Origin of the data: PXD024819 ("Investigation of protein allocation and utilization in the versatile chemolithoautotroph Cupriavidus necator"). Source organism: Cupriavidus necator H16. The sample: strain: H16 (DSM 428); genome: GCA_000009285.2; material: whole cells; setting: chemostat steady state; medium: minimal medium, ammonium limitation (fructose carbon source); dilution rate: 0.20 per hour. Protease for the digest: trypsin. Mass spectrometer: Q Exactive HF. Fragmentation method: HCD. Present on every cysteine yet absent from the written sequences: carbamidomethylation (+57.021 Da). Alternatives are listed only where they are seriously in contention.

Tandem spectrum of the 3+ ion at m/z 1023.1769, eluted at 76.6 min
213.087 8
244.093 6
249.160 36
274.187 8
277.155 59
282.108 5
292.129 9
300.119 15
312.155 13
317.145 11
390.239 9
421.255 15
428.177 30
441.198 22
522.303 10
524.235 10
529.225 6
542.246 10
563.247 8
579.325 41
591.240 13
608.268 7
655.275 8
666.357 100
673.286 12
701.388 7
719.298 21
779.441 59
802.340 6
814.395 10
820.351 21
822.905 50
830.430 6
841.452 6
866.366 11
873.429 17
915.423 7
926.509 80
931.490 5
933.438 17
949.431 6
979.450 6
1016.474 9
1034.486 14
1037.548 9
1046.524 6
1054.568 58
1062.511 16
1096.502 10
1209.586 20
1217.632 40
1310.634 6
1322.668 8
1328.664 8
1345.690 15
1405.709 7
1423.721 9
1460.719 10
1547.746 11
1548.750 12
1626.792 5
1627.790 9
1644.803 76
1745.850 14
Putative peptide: YLLPDVETMFLTPSDQYQFISGTFVR
Confidence in the match: near certain, 99%
Elemental formula: C143H211N31O42S
Monoisotopic mass: 3066.5049 Da
Error: +1.3 ppm
Bond coverage: 20 of 25
Protein match: Phosphopantetheine adenylyltransferase (coaD, Q0KEQ3)
Location: 107-132
Protein's organism: Cupriavidus necator
Observed mass: 3066.509 Da
Labelled peaks:
274.187  y2
421.255  y3
522.303  y4
579.325  y5
666.357  y6
779.441  y7
926.509  y8
1054.568  y9
1217.632  y10
1345.690  y11
1460.719  y12
1547.746  y13
1644.803  y14
822.905  y14^2+
1745.850  y15
873.429  y15^2+
277.155  b2
390.239  b3
701.388  b6
830.430  b7
1062.511  b9
1209.586  b10
1322.668  b11
1423.721  b12
1037.548  y9-NH3
1328.664  y11-NH3
1626.792  y14-H2O
1627.790  y14-NH3
814.395  y14-NH3^2+
1405.709  b12-H2O
249.160  a2
213.087  internal PD
244.093  internal DQ
282.108  internal PSD-H2O
292.129  internal QY
300.119  internal PSD
312.155  internal PDV
428.177  internal PSDQ
441.198  internal PDVE
542.246  internal PDVET
591.240  internal PSDQY
673.286  internal PDVETM
719.298  internal PSDQYQ
1548.750  y13 isotope